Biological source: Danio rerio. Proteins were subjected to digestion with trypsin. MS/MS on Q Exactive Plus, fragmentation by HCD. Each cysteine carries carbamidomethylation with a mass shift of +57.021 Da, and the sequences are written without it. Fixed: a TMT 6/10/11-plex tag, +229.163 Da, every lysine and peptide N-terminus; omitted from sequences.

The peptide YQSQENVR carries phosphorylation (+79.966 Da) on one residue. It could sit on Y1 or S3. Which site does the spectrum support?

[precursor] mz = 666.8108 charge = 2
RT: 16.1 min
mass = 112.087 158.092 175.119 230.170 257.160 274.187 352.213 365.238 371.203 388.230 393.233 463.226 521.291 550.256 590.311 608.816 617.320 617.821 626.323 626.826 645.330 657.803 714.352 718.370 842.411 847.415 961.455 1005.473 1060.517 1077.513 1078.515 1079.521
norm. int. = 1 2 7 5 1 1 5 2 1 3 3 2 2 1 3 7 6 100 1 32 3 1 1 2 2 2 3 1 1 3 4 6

S3, not Y1, is consistent with b(1) at 393.233 and b(2) at 521.291. The answer is S3, corresponding to YQS[Phospho]QENVR.

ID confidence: 99%
Ion assignments:
112.087 imm R-NH3
158.092 y(1)-NH3
175.119 y(1)
230.170 tag ion
257.160 y(2)-NH3
274.187 y(2)
365.238 a(1)
371.203 y(3)-NH3
388.230 y(3)
393.233 b(1)
521.291 b(2)
590.311 b(3)-H3PO4
617.821 prec-H3PO4++
645.330 y(5)
657.803 prec-H2O++
714.352 y(6)-H3PO4
718.370 b(4)-H3PO4
842.411 y(7)-H3PO4
847.415 b(5)-H3PO4
961.455 b(6)-H3PO4
1060.517 b(7)-H3PO4